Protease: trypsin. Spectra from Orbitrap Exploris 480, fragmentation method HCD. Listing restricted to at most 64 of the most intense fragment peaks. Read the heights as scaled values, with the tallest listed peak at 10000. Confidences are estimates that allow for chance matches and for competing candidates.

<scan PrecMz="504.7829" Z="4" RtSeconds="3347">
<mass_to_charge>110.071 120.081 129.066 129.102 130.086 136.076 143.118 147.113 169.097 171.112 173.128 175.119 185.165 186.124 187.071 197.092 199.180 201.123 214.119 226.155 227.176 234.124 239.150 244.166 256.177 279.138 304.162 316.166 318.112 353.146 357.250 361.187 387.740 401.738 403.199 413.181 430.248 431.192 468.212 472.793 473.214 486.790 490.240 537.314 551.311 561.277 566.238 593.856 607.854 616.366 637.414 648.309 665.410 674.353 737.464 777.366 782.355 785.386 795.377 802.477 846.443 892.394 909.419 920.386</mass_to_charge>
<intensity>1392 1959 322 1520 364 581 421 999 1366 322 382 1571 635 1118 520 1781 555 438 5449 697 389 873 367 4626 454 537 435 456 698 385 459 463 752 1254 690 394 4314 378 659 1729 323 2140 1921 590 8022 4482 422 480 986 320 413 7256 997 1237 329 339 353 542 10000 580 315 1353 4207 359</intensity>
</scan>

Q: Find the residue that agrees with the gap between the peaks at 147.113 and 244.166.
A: The two peaks differ by 97.053; this matches proline (P), residue mass 97.053.

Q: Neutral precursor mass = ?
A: From (m/z − 1.00728) × 4 we get 2015.102 Da.

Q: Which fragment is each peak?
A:
551.311 b10++
244.166 y2
430.248 b8++
486.790 b9++
120.081 b2-NH3++
129.102 y1-H2O
110.071 imm H
401.738 b7++
674.353 y6
147.113 y1
665.410 b6
607.854 b11++
318.112 internal GEM
226.155 y2-H2O
785.386 y7-NH3
357.250 y3
256.177 b2
637.414 a6
431.192 internal GEMI
239.150 b2-NH3
130.086 y1-NH3

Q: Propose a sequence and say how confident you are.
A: {"VRPAQLHGIEIQGEMIPK": "confident, 99%"}
Probably co-isolated: VNFSAWER [z=2] - y1 175.119, b2 214.119, y2 304.162, b3 361.187, y3 490.240, y4 561.277, y5 648.309, y6 795.377, y7 909.419